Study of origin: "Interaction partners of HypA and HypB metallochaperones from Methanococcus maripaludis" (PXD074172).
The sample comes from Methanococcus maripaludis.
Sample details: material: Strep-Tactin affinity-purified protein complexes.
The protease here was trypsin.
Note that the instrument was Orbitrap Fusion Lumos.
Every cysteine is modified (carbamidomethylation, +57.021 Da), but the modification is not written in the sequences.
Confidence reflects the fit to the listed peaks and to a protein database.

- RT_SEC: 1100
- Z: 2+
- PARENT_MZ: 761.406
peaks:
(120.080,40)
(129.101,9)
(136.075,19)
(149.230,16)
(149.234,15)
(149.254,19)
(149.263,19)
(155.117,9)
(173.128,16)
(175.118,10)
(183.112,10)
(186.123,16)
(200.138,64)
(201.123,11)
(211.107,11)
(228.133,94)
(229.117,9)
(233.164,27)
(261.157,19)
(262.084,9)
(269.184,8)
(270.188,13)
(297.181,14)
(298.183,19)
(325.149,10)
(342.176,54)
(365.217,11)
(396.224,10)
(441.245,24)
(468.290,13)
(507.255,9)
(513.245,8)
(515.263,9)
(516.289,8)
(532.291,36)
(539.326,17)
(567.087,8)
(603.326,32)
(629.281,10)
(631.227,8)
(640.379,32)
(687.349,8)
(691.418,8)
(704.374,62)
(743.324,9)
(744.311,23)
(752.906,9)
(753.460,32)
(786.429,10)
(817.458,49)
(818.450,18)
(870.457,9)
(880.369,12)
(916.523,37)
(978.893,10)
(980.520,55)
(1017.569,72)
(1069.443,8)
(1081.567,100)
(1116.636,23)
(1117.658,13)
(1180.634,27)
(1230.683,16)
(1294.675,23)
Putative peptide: NLNVTYLTAPM[Oxidation]IR (prob. 99%)
Mods: oxidation on M11
Molecular formula: C67H112N18O20S
Share of listed intensity explained: 68%
Backbone bonds with an ion: 9 of 12
Residues whose order the peaks leave open: N1-L2, P10-I12
Explained peaks: 136.08 is immonium Y, 173.13 is VT-CO internal, 175.12 is y1+, 183.11 is VT-H2O internal, 200.14 is a2+, 201.12 is VT internal, 211.11 is b2-NH3+, 228.13 is b2+, 325.15 is b3-NH3+, 342.18 is b3+, 441.25 is b4+, 468.29 is y4-CH4SO+, 515.26 is y4-NH3+, 532.29 is y4+, 539.33 is y5-CH4SO+, 603.33 is y5+, 640.38 is y6-CH4SO+, 687.35 is b6-H2O+, 704.37 is y6+, 753.46 is y7-CH4SO+, 817.46 is y7+, 916.52 is y8-CH4SO+, 980.52 is y8+, 1017.57 is y9-CH4SO+, 1081.57 is y9+, 1116.64 is y10-CH4SO+, 1180.63 is y10+, 1230.68 is y11-CH4SO+, 1294.68 is y11+